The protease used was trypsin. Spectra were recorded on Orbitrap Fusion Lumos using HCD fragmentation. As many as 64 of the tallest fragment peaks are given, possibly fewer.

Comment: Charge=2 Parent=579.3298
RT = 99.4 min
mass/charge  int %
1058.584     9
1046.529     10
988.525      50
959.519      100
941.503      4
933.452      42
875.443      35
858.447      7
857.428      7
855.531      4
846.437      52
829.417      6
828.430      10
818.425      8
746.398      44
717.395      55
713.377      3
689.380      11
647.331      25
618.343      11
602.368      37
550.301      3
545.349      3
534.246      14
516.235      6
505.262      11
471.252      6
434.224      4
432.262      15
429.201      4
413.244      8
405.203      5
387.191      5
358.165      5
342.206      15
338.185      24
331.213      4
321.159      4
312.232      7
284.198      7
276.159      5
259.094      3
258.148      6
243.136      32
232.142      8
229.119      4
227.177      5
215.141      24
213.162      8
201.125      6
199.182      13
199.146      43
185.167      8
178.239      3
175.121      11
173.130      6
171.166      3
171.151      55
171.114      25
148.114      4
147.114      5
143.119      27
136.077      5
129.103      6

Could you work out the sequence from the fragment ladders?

Precursor m/z 579.3298, charge 2+, neutral mass 1156.645 Da.

The y ladder begins at 19.018 (water plus a proton) and is read from the C-terminus:
y1 175.121: +156.103 = R
y2 232.142: +57.021 = G
y3 331.213: +99.071 = V
y4 432.262: +101.049 = T
y5 545.349: +113.087 = L/I
y6 602.368: +57.019 = G
y7 717.395: +115.027 = D
y8 846.437: +129.042 = E
y9 959.519: +113.082 = L/I
y10 1058.584: +99.065 = V
Going from the last y ion to the whole peptide (MH+): 99.07 = V

b series, N-terminal end first, starting from the mass of a proton (1.007):
b2 199.146: +198.139 = tentatively V + V
b3 312.232: +113.086 = L/I

The matched peptide is VVLEDGLTVGR, calculated mass 1156.645 Da. The masses do not tell L from I, so that choice is not read from the ladders.

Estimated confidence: very high, 99%
Ion assignments: y1 at 175.121, y2 at 232.142, y3 at 331.213, y4 at 432.262, y5 at 545.349, y6 at 602.368, y7 at 717.395, y8 at 846.437, y9 at 959.519, y10 at 1058.584, b2 at 199.146, b3 at 312.232, y8-H2O at 828.430, y8-NH3 at 829.417, y9-H2O at 941.503, a2 at 171.151, int(GL-CO) at 143.119, int(GL) at 171.114, int(TV-CO) at 173.130, int(VL-CO) at 185.167, int(TV) at 201.125, int(VL) at 213.162, int(LT) at 215.141, int(LE) at 243.136, int(TVG) at 258.148, int(VLE) at 342.206, int(LED) at 358.165, int(DGLT) at 387.191